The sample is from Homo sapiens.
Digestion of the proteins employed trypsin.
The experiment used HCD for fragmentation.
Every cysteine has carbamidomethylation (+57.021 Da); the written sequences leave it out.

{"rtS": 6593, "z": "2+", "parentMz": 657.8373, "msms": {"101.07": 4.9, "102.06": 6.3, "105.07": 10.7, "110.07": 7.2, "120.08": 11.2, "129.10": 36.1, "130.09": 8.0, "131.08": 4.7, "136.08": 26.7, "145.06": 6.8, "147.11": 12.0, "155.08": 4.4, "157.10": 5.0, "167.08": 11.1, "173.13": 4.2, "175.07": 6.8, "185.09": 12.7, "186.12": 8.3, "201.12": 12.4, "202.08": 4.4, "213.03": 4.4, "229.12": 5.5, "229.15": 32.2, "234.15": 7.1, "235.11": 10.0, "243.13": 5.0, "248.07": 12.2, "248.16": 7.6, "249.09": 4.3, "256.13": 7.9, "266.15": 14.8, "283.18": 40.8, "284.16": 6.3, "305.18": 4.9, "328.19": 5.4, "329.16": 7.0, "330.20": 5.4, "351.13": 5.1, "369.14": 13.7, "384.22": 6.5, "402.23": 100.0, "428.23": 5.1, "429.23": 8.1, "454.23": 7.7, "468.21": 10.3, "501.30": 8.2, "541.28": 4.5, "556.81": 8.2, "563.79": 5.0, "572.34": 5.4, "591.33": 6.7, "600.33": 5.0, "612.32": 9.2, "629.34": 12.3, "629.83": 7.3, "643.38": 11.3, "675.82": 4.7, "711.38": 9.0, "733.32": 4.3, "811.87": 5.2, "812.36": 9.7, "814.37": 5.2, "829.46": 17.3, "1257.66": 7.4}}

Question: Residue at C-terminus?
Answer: Threonine, T.

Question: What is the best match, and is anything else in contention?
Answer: DSPSVWAAVPGKT (prob. 99%)

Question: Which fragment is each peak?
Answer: {"y1-H2O": 102.06, "a2": 175.07, "y2": 248.16, "internal-PGK": 283.18, "y3": 305.18, "internal-WAA": 329.16, "b4-H2O": 369.14, "y4-H2O": 384.22, "y4": 402.23, "internal-VWAA": 428.23, "b5-H2O": 468.21, "y5": 501.30, "internal-PSVWA": 541.28, "y11^2+": 556.81, "y6": 572.34, "y12-H2O^2+": 591.33, "internal-PSVWAA": 612.32, "y7": 643.38, "b8": 814.37, "y8": 829.46}

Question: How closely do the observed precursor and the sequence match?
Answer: The expected m/z is 657.8381, making the error -1.2 ppm.